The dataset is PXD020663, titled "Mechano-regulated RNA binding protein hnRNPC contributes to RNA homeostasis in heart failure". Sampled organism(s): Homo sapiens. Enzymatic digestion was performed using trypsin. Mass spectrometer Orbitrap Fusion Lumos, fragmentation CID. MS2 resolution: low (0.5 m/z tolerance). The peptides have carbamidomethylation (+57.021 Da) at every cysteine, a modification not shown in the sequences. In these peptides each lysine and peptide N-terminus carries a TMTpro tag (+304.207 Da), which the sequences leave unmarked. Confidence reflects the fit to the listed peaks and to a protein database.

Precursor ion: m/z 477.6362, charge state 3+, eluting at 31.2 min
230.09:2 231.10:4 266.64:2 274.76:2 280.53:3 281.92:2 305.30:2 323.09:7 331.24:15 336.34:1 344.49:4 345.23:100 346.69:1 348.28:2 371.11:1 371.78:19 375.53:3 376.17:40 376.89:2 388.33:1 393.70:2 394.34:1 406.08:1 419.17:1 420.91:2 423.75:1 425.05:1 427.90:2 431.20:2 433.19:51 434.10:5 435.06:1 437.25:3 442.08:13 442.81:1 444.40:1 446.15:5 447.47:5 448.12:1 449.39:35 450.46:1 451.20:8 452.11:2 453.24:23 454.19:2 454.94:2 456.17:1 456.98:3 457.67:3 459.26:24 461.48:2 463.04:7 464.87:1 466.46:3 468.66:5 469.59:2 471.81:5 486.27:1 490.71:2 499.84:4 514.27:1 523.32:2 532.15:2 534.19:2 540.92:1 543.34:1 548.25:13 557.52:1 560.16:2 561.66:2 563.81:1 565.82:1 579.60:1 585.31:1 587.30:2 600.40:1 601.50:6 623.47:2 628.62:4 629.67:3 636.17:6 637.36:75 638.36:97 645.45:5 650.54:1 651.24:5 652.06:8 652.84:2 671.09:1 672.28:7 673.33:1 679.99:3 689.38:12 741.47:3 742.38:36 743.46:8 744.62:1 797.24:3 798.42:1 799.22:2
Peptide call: RVEPPPK (confidence 95%)
Modified residues: only the fixed ones
Error: -2.4 ppm
Intensity explained: 36%
Bond coverage: 4 of 6
Protein: Titin (TTN, Q8WZ42)
Position in protein: 10208-10214
Measured neutral mass: 1429.887 Da
Ions assigned: 451.20 y1 +K, 548.25 y2 +P, 645.45 y3 +P, 742.38 y4 +P, 371.78 y4++, 689.38 b3 +RVE, 345.23 b3++, 393.70 b4++ +P, 442.08 b5++ +P, 672.28 b3-NH3, 433.19 a1 or y1-H2O, 452.11 y1 M+1, 673.33 b3-NH3 M+1, 743.46 y4 M+1